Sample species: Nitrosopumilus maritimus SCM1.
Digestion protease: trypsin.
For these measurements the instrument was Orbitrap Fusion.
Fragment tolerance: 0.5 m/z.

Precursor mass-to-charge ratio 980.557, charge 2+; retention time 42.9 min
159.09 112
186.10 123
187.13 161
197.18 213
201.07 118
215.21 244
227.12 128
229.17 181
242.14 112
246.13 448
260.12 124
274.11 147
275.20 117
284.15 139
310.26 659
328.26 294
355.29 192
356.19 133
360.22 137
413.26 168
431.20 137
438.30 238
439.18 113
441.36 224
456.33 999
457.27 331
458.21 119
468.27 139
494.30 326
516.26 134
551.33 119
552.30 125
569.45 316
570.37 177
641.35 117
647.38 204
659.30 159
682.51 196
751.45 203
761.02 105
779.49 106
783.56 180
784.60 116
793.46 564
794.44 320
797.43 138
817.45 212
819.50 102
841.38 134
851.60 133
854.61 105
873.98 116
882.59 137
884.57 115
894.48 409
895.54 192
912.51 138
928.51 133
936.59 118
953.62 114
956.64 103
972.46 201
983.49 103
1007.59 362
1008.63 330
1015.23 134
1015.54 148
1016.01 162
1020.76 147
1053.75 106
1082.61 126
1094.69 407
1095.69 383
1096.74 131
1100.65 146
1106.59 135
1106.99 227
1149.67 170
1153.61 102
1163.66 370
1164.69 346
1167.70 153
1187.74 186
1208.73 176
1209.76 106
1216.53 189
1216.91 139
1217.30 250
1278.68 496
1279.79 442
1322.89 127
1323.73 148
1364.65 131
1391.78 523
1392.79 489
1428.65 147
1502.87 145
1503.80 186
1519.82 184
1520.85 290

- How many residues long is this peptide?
  Its length is 17 residues.

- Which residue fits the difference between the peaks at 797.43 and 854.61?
  The residue matching the gap of 57.18 is glycine (G), residue mass 57.02.

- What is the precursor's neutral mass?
  From (m/z − 1.00728) × 2 we get 1959.099 Da.

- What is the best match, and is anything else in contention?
  ITLLQLDGVLTPEEYKK
Conf.: 0.99

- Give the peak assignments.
  310.26 is b3-H2O, 793.46 is y6, 1391.78 is y12, 1278.68 is y11, 1392.79 is y12 isotope, 1279.79 is y11 isotope, 894.48 is y7, 1163.66 is y10, 1007.59 is y8, 794.44 is y6 isotope, 569.45 is b5, 328.26 is b3, 215.21 is b2, 438.30 is y3, 441.36 is b4, 197.18 is b2-H2O, 682.51 is b6, 895.54 is y7 isotope, 1519.82 is y13, 1149.67 is b11-H2O, 413.26 is a4, 187.13 is a2, 1167.70 is b11, 797.43 is b7, 1106.59 is y9, 552.30 is b5-NH3, 551.33 is b5-H2O, 936.59 is b9-NH3, 275.20 is y2, 953.62 is b9, 779.49 is b7-H2O, 854.61 is b8

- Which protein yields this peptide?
  Exosome complex component Rrp41 (rrp41, A9A5C9), residues 198 to 214.